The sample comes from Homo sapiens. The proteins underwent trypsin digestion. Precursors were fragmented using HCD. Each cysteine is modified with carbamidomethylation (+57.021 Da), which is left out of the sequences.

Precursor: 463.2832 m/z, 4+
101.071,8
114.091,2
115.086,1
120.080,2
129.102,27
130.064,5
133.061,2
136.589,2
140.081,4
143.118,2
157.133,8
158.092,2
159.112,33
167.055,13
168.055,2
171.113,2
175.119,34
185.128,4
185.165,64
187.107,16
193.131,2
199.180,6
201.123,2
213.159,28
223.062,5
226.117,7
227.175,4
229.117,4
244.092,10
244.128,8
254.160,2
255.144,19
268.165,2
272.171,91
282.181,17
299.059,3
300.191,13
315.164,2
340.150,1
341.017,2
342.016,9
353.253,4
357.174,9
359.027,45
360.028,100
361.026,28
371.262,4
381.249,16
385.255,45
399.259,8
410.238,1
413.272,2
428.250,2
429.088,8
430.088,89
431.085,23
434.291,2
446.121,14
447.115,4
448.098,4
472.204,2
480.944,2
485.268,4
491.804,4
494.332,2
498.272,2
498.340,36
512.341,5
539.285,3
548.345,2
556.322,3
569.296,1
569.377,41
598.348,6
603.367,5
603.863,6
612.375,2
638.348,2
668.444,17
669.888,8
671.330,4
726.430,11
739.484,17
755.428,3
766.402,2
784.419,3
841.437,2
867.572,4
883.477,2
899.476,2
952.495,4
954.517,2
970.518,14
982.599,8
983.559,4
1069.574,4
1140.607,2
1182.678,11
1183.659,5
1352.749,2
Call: LVSVIDQIDKAVAIIPR [0.99]
Modified residues: none; Precursor mass error: +0.0 ppm; Share of listed intensity explained: 58%; Measured neutral mass: 1849.104 Da; Residues whose order the peaks leave open: L1-V2
Interpreted peaks: y2 (272.171), a2 (185.165), y3 (385.255), y5 (569.377), y4 (498.340), y1 (175.119), int. VS-CO (159.112), b2 (213.159), y2-NH3 (255.144), y6 (668.444), b3-H2O (282.181), y7 (739.484), b4-H2O (381.249), int. VS (187.107), b3 (300.191), y13++ (726.430), b11 (1182.678), int. DQ (244.092), int. IDQ (357.174), y12++ (669.888), imm. Q (101.071), y9 (982.599), int. DK (244.128), b4 (399.259), int. AI-CO (157.133), int. II-CO (199.180), y11-NH3++ (603.863), b5 (512.341), y11-H2O++ (603.367), a4 (371.262), int. ID (229.117), int. QIDK (485.268), y9++ (491.804), y8 (867.572), int. II (227.175), int. AI (185.128), b7 (755.428), b10++ (556.322), y8++ (434.291), y3++ (193.131), y11++ (612.375), y2-H2O (254.160), int. ID-CO (201.123), b5-H2O (494.332), int. IDKA (428.250), y1-NH3 (158.092), int. DKA (315.164), int. AV (171.113), y10++ (548.345), int. AV-CO (143.118), y2++ (136.589), int. DQID (472.204)